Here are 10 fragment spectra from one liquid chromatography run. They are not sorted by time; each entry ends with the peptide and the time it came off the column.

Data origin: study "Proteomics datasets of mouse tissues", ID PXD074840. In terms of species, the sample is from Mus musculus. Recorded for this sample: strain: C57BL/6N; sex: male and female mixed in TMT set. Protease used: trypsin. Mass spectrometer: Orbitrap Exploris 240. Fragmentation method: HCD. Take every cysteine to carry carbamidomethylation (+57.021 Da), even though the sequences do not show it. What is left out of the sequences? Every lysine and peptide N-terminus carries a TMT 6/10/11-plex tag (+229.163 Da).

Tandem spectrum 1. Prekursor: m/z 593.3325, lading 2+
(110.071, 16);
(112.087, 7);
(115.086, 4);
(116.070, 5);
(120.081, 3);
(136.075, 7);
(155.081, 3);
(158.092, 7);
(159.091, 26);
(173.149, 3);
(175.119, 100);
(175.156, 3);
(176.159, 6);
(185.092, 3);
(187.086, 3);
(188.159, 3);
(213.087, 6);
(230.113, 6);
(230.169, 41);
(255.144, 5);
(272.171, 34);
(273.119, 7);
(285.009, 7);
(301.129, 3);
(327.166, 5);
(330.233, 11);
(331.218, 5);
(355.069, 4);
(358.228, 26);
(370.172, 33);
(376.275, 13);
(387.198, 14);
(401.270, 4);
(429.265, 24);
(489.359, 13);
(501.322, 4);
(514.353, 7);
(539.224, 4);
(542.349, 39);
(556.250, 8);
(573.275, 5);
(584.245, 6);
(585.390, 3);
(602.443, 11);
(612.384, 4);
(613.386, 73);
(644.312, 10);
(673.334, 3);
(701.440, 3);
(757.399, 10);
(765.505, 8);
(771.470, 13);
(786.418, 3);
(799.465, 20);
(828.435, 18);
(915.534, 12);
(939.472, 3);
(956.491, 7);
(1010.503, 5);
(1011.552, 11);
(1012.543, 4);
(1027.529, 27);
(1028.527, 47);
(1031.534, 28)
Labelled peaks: 175.119 [y1], 387.198 [y3], 573.275 [y4], 644.312 [y5], 757.399 [y6], 828.435 [y7], 358.228 [b1], 429.265 [b2], 542.349 [b3], 613.386 [b4], 799.465 [b5], 1011.552 [b7], 158.092 [y1-NH3], 273.119 [y2-NH3], 370.172 [y3-NH3], 556.250 [y4-NH3], 330.233 [a1], 401.270 [a2], 514.353 [a3], 585.390 [a4], 771.470 [a5], 185.092 [internal PD-CO], 213.087 [internal PD], 112.087 [Imm-R-NH3], 159.091 [Imm-W], 230.169 [cleaved tag]
Possible identities:
#1 QALAWPDR (99%)
RT: 42.0 min

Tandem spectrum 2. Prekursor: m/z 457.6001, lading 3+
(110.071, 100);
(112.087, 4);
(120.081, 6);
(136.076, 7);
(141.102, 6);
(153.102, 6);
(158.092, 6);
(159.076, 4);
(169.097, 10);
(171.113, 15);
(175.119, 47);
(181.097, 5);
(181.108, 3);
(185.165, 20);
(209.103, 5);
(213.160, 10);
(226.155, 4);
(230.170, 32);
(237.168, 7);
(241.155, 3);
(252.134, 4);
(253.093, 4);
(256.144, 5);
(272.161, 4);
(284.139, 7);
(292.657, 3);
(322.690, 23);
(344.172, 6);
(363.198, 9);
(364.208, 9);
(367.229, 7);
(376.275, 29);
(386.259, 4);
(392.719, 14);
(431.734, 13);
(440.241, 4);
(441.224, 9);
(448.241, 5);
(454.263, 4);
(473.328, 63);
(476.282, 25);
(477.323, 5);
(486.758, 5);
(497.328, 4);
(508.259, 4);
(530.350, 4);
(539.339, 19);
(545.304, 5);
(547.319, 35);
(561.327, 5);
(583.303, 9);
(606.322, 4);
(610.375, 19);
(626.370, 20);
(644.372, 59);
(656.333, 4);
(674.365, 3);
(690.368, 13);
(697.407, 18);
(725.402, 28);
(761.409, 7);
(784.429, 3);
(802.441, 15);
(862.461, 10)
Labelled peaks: 376.275 [y1], 473.328 [y2], 237.168 [y2^2+], 448.241 [b2], 561.327 [b3], 690.368 [b4], 761.409 [b5], 497.328 [b3-CH4SO], 626.370 [b4-CH4SO], 697.407 [b5-CH4SO], 110.071 [Imm-H], 230.170 [cleaved tag]
Possible identities:
#1 AM(ox)LEAHPK (99%)
RT: 25.3 min

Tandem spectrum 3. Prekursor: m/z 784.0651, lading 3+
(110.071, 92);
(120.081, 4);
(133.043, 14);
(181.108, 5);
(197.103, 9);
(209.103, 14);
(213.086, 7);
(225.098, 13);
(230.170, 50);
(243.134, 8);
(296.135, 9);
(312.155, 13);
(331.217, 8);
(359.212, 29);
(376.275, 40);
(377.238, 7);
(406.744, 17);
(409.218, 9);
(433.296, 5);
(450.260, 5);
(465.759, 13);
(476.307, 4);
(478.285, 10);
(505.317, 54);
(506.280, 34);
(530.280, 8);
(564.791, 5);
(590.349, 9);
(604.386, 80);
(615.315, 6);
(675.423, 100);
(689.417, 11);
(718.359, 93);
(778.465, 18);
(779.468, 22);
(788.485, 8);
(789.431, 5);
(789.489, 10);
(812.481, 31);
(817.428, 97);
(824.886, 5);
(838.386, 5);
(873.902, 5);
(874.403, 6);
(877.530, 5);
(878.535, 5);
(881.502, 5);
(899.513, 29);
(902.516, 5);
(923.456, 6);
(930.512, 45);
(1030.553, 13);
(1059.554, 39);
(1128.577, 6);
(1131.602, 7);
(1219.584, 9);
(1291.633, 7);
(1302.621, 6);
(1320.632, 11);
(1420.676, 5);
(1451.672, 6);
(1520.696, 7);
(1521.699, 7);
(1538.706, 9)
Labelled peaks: 376.275 [y1], 505.317 [y2], 604.386 [y3], 675.423 [y4], 812.481 [y5], 406.744 [y5^2+], 899.513 [y6], 450.260 [y6^2+], 1030.553 [y7], 1131.602 [y8], 1291.633 [y9], 1420.676 [y10], 359.212 [b1], 506.280 [b2], 718.359 [b4], 817.428 [b5], 930.512 [b6], 1059.554 [b7], 1219.584 [b8], 1320.632 [b9], 1451.672 [b10], 1538.706 [b11], 838.386 [b12^2+], 873.902 [b13^2+], 881.502 [y6-H2O], 1302.621 [b9-H2O], 1520.696 [b11-H2O], 331.217 [a1], 478.285 [a2], 789.431 [a5], 902.516 [a6], 181.108 [internal HA-CO], 197.103 [internal SH-CO], 209.103 [internal HA], 213.086 [internal PD], 225.098 [internal SH], 243.134 [internal LE], 296.135 [internal SHA], 312.155 [internal PDV], 110.071 [Imm-H], 120.081 [Imm-F], 133.043 [Imm-C(cam)], 230.170 [cleaved tag], 874.403 [b13^2+ 13C], 1521.699 [b11-H2O 13C]
Possible identities:
#1 EFPDVLECTMSHAVEK (99%)
Probable co-eluting peptide: FVNVVPTFGK [z=2] - 433.296 [y2], 476.307 [b2], 590.349 [b3], 689.417 [b4], 778.465 [y5], 788.485 [b5], 877.530 [y6]
RT: 63.6 min

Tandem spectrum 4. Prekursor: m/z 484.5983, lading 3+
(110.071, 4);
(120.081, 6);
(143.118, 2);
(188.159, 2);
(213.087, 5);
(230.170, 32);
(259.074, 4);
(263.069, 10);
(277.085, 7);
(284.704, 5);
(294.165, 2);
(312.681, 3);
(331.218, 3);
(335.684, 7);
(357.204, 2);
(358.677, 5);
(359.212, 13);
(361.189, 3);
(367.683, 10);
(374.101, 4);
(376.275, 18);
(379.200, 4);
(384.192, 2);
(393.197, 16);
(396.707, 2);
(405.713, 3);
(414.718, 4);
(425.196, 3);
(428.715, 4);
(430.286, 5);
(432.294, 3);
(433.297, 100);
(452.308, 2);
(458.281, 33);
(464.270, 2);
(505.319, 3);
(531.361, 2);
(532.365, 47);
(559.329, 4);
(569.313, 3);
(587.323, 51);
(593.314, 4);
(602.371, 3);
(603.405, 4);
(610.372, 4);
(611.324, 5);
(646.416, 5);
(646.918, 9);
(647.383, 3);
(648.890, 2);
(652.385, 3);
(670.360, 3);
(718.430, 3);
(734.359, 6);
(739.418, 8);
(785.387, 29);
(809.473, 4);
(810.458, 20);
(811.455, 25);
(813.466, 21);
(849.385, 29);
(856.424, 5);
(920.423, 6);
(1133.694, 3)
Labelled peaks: 376.275 [y1], 433.297 [y2], 532.365 [y3], 603.405 [y4], 718.430 [y5], 359.212 [b1], 458.281 [b2], 587.323 [b3], 734.359 [b4], 849.385 [b5], 920.423 [b6], 569.313 [b3-H2O], 670.360 [b4-CH4SO], 785.387 [b5-CH4SO], 856.424 [b6-CH4SO], 331.218 [a1], 430.286 [a2], 559.329 [a3], 259.074 [internal EM(ox)-H2O], 263.069 [internal M(ox)D], 277.085 [internal EM(ox)], 230.170 [cleaved tag]
Possible identities:
#1 EVEM(ox)DAVGK (99%)
RT: 30.2 min

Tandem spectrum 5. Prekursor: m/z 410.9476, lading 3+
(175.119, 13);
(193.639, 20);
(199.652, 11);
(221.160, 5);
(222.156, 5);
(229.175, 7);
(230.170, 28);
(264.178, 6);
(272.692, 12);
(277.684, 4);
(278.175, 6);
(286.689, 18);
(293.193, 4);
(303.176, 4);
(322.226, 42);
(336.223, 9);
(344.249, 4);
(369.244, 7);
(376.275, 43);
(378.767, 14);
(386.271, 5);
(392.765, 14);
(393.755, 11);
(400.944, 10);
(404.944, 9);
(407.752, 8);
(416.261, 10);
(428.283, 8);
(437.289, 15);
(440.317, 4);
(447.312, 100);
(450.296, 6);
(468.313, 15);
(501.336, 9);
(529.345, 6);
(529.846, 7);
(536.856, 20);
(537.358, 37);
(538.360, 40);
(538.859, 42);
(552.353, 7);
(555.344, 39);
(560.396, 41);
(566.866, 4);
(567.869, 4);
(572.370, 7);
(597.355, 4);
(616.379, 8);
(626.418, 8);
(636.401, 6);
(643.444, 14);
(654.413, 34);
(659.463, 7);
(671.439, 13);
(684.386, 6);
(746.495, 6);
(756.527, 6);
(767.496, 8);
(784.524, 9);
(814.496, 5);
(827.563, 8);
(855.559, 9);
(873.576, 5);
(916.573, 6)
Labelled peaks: 376.275 [y1], 447.312 [y2], 560.396 [y3], 659.463 [y4], 746.495 [y5], 386.271 [b1], 193.639 [b1^2+], 572.370 [b3], 286.689 [b3^2+], 671.439 [b4], 336.223 [b4^2+], 784.524 [b5], 392.765 [b5^2+], 855.559 [b6], 428.283 [b6^2+], 468.313 [b2-NH3], 555.344 [b3-NH3], 277.684 [b3-H2O^2+], 278.175 [b3-NH3^2+], 654.413 [b4-NH3], 767.496 [b5-NH3], 643.444 [a4], 756.527 [a5], 827.563 [a6], 404.944 [prec-H2O^3+], 230.170 [cleaved tag]
Possible identities:
#1 RVSVIAK (99%)
Probable co-eluting peptide: RVESLIQR [z=3] - 175.119 [y1], 303.176 [y2], 416.261 [y3], 529.345 [y4], 616.379 [y5], 814.496 [b5]
RT: 31.7 min

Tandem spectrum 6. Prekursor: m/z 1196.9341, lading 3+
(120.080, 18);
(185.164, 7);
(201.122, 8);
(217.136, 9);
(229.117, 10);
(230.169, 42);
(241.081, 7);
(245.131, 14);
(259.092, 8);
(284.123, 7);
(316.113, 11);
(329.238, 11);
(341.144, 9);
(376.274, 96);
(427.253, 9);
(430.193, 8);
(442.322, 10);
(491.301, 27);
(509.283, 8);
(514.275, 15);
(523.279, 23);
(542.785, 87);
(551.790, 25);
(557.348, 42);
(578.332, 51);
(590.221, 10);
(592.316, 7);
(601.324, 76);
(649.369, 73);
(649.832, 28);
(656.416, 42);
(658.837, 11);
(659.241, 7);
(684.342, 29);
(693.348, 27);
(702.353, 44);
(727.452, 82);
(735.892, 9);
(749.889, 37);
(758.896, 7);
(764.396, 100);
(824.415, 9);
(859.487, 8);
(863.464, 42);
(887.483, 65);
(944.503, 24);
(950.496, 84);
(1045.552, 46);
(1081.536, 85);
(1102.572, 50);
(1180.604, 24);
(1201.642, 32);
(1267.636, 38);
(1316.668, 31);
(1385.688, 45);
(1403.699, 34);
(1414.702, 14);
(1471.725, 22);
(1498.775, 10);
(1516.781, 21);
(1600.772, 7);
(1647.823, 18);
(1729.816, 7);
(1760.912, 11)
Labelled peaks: 376.274 [y1], 491.301 [y2], 578.332 [y3], 649.369 [y4], 764.396 [y5], 863.464 [y6], 950.496 [y7], 1081.536 [y8], 1180.604 [y9], 1267.636 [y10], 1414.702 [y11], 1471.725 [y12], 1600.772 [y13], 1729.816 [y14], 329.238 [b1], 442.322 [b2], 557.348 [b3], 656.416 [b4], 727.452 [b5], 887.483 [b6], 944.503 [b7], 1045.552 [b8], 1102.572 [b9], 1201.642 [b10], 1316.668 [b11], 1403.699 [b12], 1516.781 [b13], 1647.823 [b14], 1760.912 [b15], 1385.688 [b12-H2O], 1498.775 [b13-H2O], 859.487 [a6], 201.122 [internal SI], 217.136 [internal IM-CO], 229.117 [internal LD], 241.081 [internal EE-H2O], 245.131 [internal IM], 259.092 [internal EE], 316.113 [internal EEG], 120.080 [Imm-F], 230.169 [cleaved tag]
Possible identities:
#1 VLDVACGTGVDSIMLVEEGFSVMSVDASDK (99%)
RT: 94.4 min

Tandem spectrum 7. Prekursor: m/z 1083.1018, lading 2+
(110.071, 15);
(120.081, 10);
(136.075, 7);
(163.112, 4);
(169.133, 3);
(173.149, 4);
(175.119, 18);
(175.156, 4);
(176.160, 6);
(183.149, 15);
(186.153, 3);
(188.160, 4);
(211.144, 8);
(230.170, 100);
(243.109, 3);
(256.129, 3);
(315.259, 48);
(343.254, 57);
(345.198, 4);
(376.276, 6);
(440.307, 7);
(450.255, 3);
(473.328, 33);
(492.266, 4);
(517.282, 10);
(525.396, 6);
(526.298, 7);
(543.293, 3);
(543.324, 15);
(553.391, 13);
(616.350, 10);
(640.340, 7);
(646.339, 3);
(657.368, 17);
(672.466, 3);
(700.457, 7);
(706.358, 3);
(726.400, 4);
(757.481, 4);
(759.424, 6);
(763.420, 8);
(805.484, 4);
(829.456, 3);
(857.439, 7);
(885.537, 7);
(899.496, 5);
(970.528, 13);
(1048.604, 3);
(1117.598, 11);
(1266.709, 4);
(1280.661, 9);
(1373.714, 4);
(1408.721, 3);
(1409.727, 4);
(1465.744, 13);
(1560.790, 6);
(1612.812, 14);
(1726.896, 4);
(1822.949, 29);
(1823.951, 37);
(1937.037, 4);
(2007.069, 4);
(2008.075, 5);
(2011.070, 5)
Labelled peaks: 175.119 [y1], 543.324 [y5], 657.368 [y6], 899.496 [y8], 450.255 [y8^2+], 970.528 [y9], 1117.598 [y10], 1280.661 [y11], 1408.721 [y12], 1465.744 [y13], 1612.812 [y14], 1822.949 [y16], 343.254 [b1], 440.307 [b2], 553.391 [b3], 700.457 [b4], 757.481 [b5], 885.537 [b6], 1048.604 [b7], 1266.709 [b9], 526.298 [y5-NH3], 640.340 [y6-NH3], 315.259 [a1], 525.396 [a3], 672.466 [a4], 183.149 [internal PI-CO], 211.144 [internal PI], 256.129 [internal PGT], 543.293 [internal PIFGQ], 706.358 [internal PIFGQY], 120.081 [Imm-F], 136.075 [Imm-Y], 230.170 [cleaved tag], 1409.727 [y12 13C], 1823.951 [y16 13C]
Possible identities:
#1 LPIFGQYFALENPGTIR (99%)
RT: 80.7 min

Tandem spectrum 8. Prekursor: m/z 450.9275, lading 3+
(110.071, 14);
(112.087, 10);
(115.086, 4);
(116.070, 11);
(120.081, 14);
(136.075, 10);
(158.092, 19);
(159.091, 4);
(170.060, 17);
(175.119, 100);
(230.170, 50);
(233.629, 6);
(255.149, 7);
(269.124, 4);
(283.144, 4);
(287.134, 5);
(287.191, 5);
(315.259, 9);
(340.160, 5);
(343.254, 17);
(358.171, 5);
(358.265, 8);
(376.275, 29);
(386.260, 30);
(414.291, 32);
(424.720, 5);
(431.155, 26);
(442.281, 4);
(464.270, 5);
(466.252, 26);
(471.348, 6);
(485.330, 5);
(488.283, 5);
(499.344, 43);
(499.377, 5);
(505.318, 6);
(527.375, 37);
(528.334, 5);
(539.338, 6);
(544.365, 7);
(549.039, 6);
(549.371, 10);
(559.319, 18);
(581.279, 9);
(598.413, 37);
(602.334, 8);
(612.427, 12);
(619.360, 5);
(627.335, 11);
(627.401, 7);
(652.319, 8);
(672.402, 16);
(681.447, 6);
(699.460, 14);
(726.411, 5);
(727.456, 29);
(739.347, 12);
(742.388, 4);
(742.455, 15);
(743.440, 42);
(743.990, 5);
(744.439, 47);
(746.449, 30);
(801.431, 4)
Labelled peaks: 175.119 [y1], 466.252 [y4], 233.629 [y4^2+], 581.279 [y5], 652.319 [y6], 739.347 [y7], 287.191 [b1], 386.260 [b2], 499.344 [b3], 612.427 [b4], 699.460 [b5], 158.092 [y1-NH3], 681.447 [b5-H2O], 358.265 [a2], 471.348 [a3], 110.071 [Imm-H], 112.087 [Imm-R-NH3], 230.170 [cleaved tag]
Possible identities:
#1 GVLLSADGPHR (99%)
RT: 34.1 min

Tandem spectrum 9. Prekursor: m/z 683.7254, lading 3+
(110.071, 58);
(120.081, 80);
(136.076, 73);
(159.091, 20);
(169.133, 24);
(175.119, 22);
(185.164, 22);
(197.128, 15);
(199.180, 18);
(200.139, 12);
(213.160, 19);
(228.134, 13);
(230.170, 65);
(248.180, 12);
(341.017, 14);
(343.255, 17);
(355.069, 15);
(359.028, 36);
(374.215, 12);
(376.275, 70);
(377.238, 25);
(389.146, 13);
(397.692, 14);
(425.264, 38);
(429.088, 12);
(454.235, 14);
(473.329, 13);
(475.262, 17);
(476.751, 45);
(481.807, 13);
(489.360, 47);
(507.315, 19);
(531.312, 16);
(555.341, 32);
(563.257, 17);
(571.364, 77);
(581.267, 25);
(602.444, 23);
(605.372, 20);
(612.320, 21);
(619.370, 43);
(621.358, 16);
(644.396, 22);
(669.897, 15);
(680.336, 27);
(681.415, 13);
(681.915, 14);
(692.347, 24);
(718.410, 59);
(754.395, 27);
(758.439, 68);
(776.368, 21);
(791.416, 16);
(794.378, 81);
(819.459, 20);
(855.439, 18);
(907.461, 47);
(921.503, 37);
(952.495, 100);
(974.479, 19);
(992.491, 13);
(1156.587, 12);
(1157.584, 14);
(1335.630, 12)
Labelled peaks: 376.275 [y1], 507.315 [y2], 621.358 [y3], 718.410 [y4], 819.459 [y5], 377.238 [b1], 531.312 [b3], 644.396 [b4], 758.439 [b5], 921.503 [b6], 120.081 [Imm-F], 136.076 [Imm-Y], 230.170 [cleaved tag]
Possible identities:
#1 FPGINYPVLTPNMK (99%)
RT: 68.6 min

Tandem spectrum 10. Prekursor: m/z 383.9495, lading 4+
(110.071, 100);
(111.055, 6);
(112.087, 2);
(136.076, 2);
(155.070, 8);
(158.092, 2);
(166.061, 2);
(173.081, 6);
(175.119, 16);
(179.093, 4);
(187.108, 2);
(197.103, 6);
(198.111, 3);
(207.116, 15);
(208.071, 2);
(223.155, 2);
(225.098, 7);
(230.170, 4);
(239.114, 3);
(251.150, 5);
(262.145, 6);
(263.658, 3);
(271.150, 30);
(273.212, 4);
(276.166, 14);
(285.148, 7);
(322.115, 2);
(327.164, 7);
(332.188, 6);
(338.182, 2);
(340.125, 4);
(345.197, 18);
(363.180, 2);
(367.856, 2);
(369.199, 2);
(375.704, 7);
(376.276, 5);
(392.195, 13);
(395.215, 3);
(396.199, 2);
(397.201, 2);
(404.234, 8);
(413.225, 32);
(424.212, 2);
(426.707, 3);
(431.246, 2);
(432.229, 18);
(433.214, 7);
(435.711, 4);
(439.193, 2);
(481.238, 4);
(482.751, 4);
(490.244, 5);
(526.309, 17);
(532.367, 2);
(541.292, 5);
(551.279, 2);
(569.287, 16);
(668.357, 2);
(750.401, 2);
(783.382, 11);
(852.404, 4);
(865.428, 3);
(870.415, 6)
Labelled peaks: 175.119 [y1], 276.166 [y2], 413.225 [y3], 207.116 [y3^2+], 526.309 [y4], 263.658 [y4^2+], 332.188 [y5^2+], 750.401 [y6], 375.704 [y6^2+], 865.428 [y7], 433.214 [y7^2+], 482.751 [y8^2+], 551.279 [y9^2+], 367.856 [y9^3+], 345.197 [b1], 432.229 [b2], 569.287 [b3], 285.148 [b3^2+], 668.357 [b4], 783.382 [b5], 392.195 [b5^2+], 870.415 [b6], 435.711 [b6^2+], 158.092 [y1-NH3], 395.215 [y3-H2O], 396.199 [y3-NH3], 198.111 [y3-H2O^2+], 424.212 [y7-H2O^2+], 852.404 [b6-H2O], 426.707 [b6-H2O^2+], 404.234 [a2], 541.292 [a3], 197.103 [internal SH-CO], 223.155 [internal HL-CO], 225.098 [internal SH], 239.114 [internal HT], 251.150 [internal HL], 322.115 [internal DSH-H2O], 338.182 [internal SHL], 340.125 [internal DSH], 439.193 [internal SHVD], 110.071 [Imm-H], 112.087 [Imm-R-NH3], 230.170 [cleaved tag]
Possible identities:
#1 DSHVDSHLHTR (99%)
RT: 14.1 min